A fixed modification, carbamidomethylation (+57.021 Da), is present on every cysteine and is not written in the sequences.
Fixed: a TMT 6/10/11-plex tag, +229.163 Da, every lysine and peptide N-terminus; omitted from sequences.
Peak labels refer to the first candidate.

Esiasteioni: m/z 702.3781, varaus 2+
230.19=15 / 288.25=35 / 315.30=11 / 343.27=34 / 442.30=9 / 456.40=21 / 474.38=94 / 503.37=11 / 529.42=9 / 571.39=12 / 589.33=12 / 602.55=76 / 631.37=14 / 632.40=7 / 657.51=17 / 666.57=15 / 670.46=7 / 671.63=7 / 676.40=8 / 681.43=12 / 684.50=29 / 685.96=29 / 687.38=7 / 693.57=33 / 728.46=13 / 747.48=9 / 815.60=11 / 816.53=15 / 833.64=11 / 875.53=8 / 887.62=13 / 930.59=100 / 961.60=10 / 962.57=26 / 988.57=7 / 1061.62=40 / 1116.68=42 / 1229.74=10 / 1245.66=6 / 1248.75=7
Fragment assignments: 288.25 [y2 +LR], 474.38 [y4 +GE], 589.33 [y5 +N[Deamidated]], 676.40 [y6 +S], 747.48 [y7 +A], 875.53 [y8 +Q], 1061.62 [y9 +W], 343.27 [b1 +I], 529.42 [b2 +W], 657.51 [b3 +Q], 728.46 [b4 +A], 815.60 [b5 +S], 930.59 [b6 +N[Deamidated]], 1116.68 [b8 +GE], 1229.74 [b9 +L], 456.40 [y4-H2O], 571.39 [y5-H2O], 315.30 [a1], 693.57 [prec-H2O++]
Peptide call: IWQASN[Deamidated]GELR (99%)
Elemental formula: C59[13C]4H99N16[15N]O19
Calculated mass: 1402.7408 Da
Precursor error: +0.6 ppm
Bond coverage: 8 of 9
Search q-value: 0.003
Source protein: Proteasomal ATPase-associated factor 1 (PAAF1, Q9BRP4)
Position in protein: 118-127
Protein's organism: Homo sapiens

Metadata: Taxonomy: Homo sapiens. The sample: run type: fraction series; strain: Jurkat; material: cells; health: T-cell acute lymphoblastic leukemia cell line; time: 4 hours; tmt channels: vehicle (DMSO) x3, ALV1 1 µM, ALV2 1 µM; fraction: 19. Proteolytic enzyme: trypsin. The peptide ions were fragmented by CID; the mass spectrometer was Orbitrap Fusion Lumos. MS2 resolution: low (0.5 m/z tolerance).